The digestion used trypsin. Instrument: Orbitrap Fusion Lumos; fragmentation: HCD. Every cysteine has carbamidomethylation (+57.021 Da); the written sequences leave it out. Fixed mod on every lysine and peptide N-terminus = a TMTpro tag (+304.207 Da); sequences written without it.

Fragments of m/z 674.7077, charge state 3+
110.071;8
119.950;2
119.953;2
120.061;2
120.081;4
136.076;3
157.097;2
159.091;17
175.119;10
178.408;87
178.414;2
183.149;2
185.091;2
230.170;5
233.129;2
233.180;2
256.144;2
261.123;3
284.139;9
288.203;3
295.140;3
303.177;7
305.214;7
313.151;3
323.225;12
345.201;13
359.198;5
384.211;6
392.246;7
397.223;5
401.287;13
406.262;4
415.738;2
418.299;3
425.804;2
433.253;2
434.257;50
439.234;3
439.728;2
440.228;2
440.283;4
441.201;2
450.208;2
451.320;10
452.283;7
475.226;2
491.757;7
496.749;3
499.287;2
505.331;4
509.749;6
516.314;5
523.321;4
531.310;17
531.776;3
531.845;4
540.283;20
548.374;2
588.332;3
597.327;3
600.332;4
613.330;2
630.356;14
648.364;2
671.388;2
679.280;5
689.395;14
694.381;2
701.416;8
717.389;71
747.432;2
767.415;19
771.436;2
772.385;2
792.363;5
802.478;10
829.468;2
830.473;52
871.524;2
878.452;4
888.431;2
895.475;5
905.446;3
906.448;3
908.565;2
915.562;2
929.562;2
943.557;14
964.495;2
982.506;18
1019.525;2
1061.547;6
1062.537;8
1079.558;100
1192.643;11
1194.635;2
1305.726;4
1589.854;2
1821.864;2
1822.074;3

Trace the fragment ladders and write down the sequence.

The uncharged mass of the precursor at m/z 674.7077 (3+) is 2021.101 Da.

Reading from the C-terminal end, the y series starts at water plus a proton (19.018):
y1 175.119: +156.101 = R
y2 288.203: +113.084 = L/I
y3 401.287: +113.084 = L/I
y4 516.314: +115.027 = D
y5 630.356: +114.042 = N
y6 767.415: +137.059 = H
y7 895.475: +128.060 = Q
y8 982.506: +87.031 = S
y9 1079.558: +97.052 = P
y10 1192.643: +113.085 = L/I
y11 1305.726: +113.083 = L/I
From the last y ion to the whole peptide (MH+): 716.38 = a stretch of undetermined residues

Stepping through the b ions from the N-terminus, beginning from a proton (1.007):
b1 434.257: +433.250 = E with the terminal +304.21
b2 531.310: +97.053 = P
b3 717.389: +186.079 = W
b4 830.473: +113.084 = L/I
b5 943.557: +113.084 = L/I

With a calculated mass of 2021.102 Da, EPWLLPSQHNDIIR is the matched peptide. The steps do not tell L from I, so the letters chosen there are not shown by the ladders.

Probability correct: 99%
Labelled peaks: imm. H at 110.071, internal PS-CO at 157.097, imm. W at 159.091, y1 at 175.119, internal PS at 185.091, internal PW-CO at 256.144, internal PW at 284.139, y2 at 288.203, internal PSQ-H2O at 295.140, intact tag at 305.214, internal PSQ at 313.151, y6(2+) at 384.211, internal PWL at 397.223, y3 at 401.287, a1 at 406.262, b1 at 434.257, y7-H2O(2+) at 439.234, y7-NH3(2+) at 439.728, y7-NH3(2+) iso1 at 440.228, internal PSQH at 450.208, y8(2+) at 491.757, y4-NH3 at 499.287, y4 at 516.314, b2 at 531.310, y9(2+) at 540.283, y5-NH3 at 613.330, y5 at 630.356, internal PSQHND at 679.280, a3 at 689.395, b3 at 717.389, y6 at 767.415, a4 at 802.478, b4 at 830.473, y7-NH3 at 878.452, y7 at 895.475, a5 at 915.562, b5 at 943.557, y8-H2O at 964.495, y8 at 982.506, y9-H2O at 1061.547, y9-NH3 at 1062.537, y9 at 1079.558, y10 at 1192.643, y11 at 1305.726